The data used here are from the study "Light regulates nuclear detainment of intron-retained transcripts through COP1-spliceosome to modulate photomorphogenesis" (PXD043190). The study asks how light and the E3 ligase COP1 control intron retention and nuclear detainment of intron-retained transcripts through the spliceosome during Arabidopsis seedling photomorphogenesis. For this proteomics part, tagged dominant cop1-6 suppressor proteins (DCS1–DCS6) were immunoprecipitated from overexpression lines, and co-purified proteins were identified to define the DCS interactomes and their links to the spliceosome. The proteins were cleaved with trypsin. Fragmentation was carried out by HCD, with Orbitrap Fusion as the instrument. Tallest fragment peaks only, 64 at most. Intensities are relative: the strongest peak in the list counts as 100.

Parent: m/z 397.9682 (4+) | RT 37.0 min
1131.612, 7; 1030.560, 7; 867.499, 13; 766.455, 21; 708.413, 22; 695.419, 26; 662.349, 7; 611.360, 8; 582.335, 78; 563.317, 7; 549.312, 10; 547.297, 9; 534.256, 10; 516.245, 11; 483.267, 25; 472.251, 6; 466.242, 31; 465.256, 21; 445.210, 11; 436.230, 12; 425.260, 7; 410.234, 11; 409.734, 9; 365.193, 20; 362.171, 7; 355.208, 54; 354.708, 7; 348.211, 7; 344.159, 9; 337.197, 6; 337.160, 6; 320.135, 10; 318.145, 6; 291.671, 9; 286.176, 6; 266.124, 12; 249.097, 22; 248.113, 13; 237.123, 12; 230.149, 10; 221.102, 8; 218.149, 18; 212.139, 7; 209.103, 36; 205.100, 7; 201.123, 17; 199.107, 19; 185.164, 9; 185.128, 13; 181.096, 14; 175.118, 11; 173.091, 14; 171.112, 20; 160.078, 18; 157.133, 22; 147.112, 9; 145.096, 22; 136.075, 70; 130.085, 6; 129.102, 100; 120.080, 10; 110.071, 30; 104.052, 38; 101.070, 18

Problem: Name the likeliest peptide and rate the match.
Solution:
- MTKPTYTAIVQHAK, probability 0.99

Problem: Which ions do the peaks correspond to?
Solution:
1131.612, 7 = y10; 1030.560, 7 = y9; 867.499, 13 = y8; 766.455, 21 = y7; 708.413, 22 = unknown; 695.419, 26 = y6; 662.349, 7 = unknown; 611.360, 8 = unknown; 582.335, 78 = y5; 563.317, 7 = unknown; 549.312, 10 = unknown; 547.297, 9 = unknown; 534.256, 10 = internal PTYTA; 516.245, 11 = unknown; 483.267, 25 = y4; 472.251, 6 = unknown; 466.242, 31 = y4-NH3; 465.256, 21 = y4-H2O; 445.210, 11 = unknown; 436.230, 12 = internal VQHA; 425.260, 7 = unknown; 410.234, 11 = unknown; 409.734, 9 = unknown; 365.193, 20 = internal VQH; 362.171, 7 = internal PTY; 355.208, 54 = y3; 354.708, 7 = unknown; 348.211, 7 = y6^2; 344.159, 9 = b3-NH3; 337.197, 6 = y3-H2O; 337.160, 6 = internal QHA; 320.135, 10 = unknown; 318.145, 6 = unknown; 291.671, 9 = y5^2; 286.176, 6 = internal TAI; 266.124, 12 = internal QH; 249.097, 22 = unknown; 248.113, 13 = unknown; 237.123, 12 = unknown; 230.149, 10 = internal TK; 221.102, 8 = unknown; 218.149, 18 = y2; 212.139, 7 = internal TK-H2O; 209.103, 36 = internal HA; 205.100, 7 = a2; 201.123, 17 = y2-NH3; 199.107, 19 = internal PT; 185.164, 9 = unknown; 185.128, 13 = internal AI; 181.096, 14 = b3^2; 175.118, 11 = unknown; 173.091, 14 = internal TA; 171.112, 20 = internal PT-CO; 160.078, 18 = unknown; 157.133, 22 = internal AI-CO; 147.112, 9 = y1; 145.096, 22 = internal TA-CO; 136.075, 70 = Y immonium; 130.085, 6 = y1-NH3; 129.102, 100 = y1-H2O; 120.080, 10 = unknown; 110.071, 30 = H immonium; 104.052, 38 = M immonium; 101.070, 18 = Q immonium

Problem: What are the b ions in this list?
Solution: b3.

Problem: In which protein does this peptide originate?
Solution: DExH-box ATP-dependent RNA helicase DExH12 (BRR2A, Q9SYP1), residues 1567 to 1580 (other genes whose proteins hold it: 8).